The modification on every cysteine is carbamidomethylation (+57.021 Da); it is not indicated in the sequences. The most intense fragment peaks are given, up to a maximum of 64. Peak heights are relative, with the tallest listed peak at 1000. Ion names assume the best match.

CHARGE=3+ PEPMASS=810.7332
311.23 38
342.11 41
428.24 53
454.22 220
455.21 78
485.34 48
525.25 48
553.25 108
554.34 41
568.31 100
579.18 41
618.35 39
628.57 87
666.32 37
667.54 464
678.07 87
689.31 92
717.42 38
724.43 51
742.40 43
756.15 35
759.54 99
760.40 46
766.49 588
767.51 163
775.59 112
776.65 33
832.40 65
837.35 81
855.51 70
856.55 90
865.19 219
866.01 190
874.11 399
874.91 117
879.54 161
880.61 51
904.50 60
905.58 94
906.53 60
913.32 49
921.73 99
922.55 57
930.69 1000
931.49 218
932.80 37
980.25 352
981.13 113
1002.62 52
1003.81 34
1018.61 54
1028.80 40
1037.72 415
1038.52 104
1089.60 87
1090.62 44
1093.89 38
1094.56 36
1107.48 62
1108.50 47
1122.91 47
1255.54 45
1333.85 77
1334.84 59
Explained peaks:
| m/z | ion |
|---|---|
| 930.69 | y16(2+) |
| 1037.72 | y18(2+) |
| 874.11 | y15(2+) |
| 980.25 | y17(2+) |
| 454.22 | b5-18 |
| 865.19 | y15-18(2+) |
| 553.25 | b6-18 |
| 921.73 | y16-18(2+) |
| 759.54 | y13(2+) |
| 678.07 | y12(2+) |
| 628.57 | y11(2+) |
| 455.21 | b5-18 iso1 |
| 904.50 | y9-18 |
| 913.32 | b9 |
| 485.34 | y5 |
| 1255.54 | y11 |
| 554.34 | b6-18 iso1 |
| 666.32 | b7-18 |
Potential peptides:
* EGGLDVIQTYVFWNGHEPSPGK, 99%
PTMs: none | Chemical formula: C111H160N28O34 | Calculated monoisotopic mass: 2429.1652 Da | Precursor mass error: +5.2 ppm | Explained intensity: 45% | Backbone bonds with an ion: 8 of 21

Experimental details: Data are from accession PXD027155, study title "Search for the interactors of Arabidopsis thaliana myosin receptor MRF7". The origin of the sample is Arabidopsis thaliana. Recorded for this sample: strain: Col-0; material: whole seedlings; genotype: overexpression of GFP-ΔMRF7 (lacking DUF593); treatment: GFP-Trap pull-down; time: 2 weeks; medium: half-strength MS agar; extract: GFP-Trap co-immunoprecipitate, in-gel trypsin digest. The digest was prepared with trypsin. Mass spectrometer LTQ Orbitrap Velos, fragmentation CID. Low-resolution MS/MS; allow 0.5 m/z on fragment masses.